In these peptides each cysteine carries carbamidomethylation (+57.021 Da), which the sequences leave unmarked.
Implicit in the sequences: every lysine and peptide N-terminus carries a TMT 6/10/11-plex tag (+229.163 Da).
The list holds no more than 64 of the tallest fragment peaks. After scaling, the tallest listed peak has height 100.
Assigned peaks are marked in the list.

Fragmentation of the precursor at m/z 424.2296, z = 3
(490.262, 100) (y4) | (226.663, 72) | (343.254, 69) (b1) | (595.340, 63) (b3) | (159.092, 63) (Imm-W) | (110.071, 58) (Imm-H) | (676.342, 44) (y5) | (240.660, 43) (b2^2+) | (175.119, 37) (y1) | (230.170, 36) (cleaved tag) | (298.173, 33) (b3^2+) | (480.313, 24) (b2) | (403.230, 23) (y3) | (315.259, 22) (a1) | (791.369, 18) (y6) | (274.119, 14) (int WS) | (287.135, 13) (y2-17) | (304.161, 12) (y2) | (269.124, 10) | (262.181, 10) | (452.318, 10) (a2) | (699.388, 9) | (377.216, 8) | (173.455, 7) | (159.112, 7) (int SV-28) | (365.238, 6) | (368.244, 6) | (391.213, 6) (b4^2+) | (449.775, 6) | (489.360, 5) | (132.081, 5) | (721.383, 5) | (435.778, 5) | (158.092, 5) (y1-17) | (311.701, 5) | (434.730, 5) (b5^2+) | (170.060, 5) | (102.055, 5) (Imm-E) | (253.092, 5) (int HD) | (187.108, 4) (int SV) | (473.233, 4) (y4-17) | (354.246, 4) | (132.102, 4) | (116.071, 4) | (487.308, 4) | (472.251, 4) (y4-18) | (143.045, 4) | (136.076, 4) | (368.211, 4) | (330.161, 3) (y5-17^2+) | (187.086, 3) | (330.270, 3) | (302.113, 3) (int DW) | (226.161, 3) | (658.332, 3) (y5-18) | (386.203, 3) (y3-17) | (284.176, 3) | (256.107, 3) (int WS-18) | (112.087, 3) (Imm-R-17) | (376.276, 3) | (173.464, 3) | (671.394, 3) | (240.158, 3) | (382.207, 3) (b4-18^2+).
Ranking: {"LHDWSVER": "almost certain"}
Modifications: only the fixed ones; Calculated mass: 1269.6669 Da; Precursor error: +0.1 ppm; Bonds covered: 7 of 7; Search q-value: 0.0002; Protein: Ankyrin repeat and EF-hand domain-containing protein 1 (ANKEF1, Q9NU02); Position in protein: 329-336; Observed mass: 1269.667 Da

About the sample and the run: The biological source of the sample is Homo sapiens. Recorded for this sample: material: sperm from semen; clinical group: normal. The sample was digested using trypsin. The instrument in this experiment was Orbitrap Fusion; ions were fragmented by HCD.